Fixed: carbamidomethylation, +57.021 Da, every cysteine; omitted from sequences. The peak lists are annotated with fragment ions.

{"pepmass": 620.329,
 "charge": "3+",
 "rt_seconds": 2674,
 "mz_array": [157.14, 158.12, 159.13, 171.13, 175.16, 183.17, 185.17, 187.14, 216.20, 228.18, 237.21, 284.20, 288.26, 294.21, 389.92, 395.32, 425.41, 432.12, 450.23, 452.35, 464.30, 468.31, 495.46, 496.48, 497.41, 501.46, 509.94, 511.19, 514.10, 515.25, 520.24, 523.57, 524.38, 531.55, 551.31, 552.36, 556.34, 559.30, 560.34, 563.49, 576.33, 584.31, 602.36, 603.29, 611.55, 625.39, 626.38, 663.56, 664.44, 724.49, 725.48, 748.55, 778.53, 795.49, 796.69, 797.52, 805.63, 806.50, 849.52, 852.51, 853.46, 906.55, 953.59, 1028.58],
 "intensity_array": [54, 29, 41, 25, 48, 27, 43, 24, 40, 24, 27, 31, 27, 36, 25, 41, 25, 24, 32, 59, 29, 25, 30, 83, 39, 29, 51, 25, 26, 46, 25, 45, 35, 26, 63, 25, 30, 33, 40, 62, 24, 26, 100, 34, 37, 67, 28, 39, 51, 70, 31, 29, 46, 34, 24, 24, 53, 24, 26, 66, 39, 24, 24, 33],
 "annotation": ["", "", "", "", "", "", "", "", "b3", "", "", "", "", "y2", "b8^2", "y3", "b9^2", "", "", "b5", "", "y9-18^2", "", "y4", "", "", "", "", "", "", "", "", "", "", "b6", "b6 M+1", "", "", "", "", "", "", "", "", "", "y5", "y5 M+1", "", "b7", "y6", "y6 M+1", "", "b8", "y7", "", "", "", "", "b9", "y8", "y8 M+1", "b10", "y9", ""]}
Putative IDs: {"SGAVHVLNAGTGAVETTFK": "confident, 99%"}
Elemental formula: C81H131N23O27
Bond coverage: 14 of 18
Protein: ER membrane protein complex subunit 1 (Tb04.5E12.1170, Q57ZY7)
Residues: 102-120
Taxon: Trypanosoma brucei
Residues whose order the peaks leave open: S1-A3, V4-H5, F18-K19

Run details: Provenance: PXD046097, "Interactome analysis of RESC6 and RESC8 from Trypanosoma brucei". Source organism: Trypanosoma brucei. The enzyme used for digestion was trypsin. Which instrument and fragmentation? Orbitrap Fusion Lumos and HCD. Fragments were measured at unit resolution, so match them within 0.5 m/z.